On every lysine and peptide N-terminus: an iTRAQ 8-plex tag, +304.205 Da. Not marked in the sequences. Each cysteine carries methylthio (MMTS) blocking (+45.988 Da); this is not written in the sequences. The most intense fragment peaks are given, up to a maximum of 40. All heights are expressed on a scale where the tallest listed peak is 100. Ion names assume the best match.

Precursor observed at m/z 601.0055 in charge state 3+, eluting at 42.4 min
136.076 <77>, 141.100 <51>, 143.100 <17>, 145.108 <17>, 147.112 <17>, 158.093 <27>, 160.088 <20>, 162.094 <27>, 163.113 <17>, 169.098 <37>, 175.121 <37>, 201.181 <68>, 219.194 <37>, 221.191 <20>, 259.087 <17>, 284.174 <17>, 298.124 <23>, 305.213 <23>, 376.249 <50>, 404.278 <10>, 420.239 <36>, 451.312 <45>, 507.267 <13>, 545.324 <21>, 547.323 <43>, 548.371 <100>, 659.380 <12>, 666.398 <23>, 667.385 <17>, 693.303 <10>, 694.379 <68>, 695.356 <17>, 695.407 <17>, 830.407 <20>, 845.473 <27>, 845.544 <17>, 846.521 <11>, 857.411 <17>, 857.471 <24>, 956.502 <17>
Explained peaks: 451.312 -> y(1) +K | 548.371 -> y(2) +P | 376.249 -> b(1) +A | 547.323 -> b(3) +GN | 694.379 -> b(4) +F | 956.502 -> b(6) +YV | 545.324 -> y(7)-H2O(2+) | 136.076 -> Imm-Y | 305.213 -> intact tag
Possible peptides:
#1 AGNFYVPAEPK: 98%
Molecular formula: C70[13C]14H129N19[15N]2O22; Theoretical neutral mass: 1800.0031 Da; Share of listed intensity explained: 38%; Bond coverage: 6 of 10; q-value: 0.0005; Neutral mass: 1799.995 Da; Order not fixed by the main ion series: G2-N3, Y5-V6, P7-E9

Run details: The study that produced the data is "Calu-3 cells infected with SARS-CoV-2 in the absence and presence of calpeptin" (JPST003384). Biological source: Homo sapiens. The study examines how the proteome of the human lung adenocarcinoma cell line Calu-3 changes on SARS-CoV-2 infection. Infection was done with and without calpeptin, a cysteine protease inhibitor that acts on the viral protease Mpro and on host cathepsin L and calpain. Each sample was fractionated, apparently by cation exchange, and the fractions were analysed by LC-MS/MS. Digestion protease: trypsin. The experiment used TripleTOF 5600 as its mass spectrometer.